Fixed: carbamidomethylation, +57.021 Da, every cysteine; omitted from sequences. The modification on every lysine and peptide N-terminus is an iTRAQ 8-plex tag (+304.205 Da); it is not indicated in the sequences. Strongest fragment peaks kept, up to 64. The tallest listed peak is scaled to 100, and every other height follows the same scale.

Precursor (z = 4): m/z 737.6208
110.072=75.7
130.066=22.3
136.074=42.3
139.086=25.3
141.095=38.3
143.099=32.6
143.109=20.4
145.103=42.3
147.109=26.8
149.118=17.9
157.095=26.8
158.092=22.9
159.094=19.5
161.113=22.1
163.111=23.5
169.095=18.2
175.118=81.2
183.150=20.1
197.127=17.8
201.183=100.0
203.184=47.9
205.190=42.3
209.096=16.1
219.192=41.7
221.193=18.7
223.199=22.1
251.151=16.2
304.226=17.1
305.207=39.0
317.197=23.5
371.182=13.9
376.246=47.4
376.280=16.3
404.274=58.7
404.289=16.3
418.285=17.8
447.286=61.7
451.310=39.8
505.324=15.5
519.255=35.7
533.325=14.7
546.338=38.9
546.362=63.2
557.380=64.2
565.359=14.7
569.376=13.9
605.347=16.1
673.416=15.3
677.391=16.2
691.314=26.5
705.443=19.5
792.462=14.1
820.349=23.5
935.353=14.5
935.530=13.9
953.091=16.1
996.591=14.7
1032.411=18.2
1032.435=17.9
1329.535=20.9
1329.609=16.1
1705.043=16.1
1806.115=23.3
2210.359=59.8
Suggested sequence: AAVLQELAMHLHPAEPDEGDSDAAR
Certainty: 0.90
Chemical formula: C118[13C]7H199N36[15N]O43S; Matched intensity: 27%; Cleavages seen: 11 of 24; From protein: LRAT domain-containing protein (LRATD2, A0ABI7YXU9); Position in protein: 267-291; Stretches of unproven order: L4-H12, P13-E15, G19-D20, S21-D22
Fragment matches:
110.07	Imm-H
158.09	y1-NH3
175.12	y1
317.20	y3
376.25	b1
447.29	b2
519.26	y5
546.36	b3
691.31	y7
820.35	y8
935.35	y9
1032.41	y10
1329.54	y13

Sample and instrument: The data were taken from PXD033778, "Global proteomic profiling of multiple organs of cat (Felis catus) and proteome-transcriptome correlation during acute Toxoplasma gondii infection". The sample under study is from Felis catus. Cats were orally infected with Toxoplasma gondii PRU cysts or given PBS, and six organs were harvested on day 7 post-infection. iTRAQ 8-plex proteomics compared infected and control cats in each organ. Recorded for this sample: time: 7 days post-infection. Enzyme used for proteolysis: trypsin. Source instrument: TripleTOF 5600.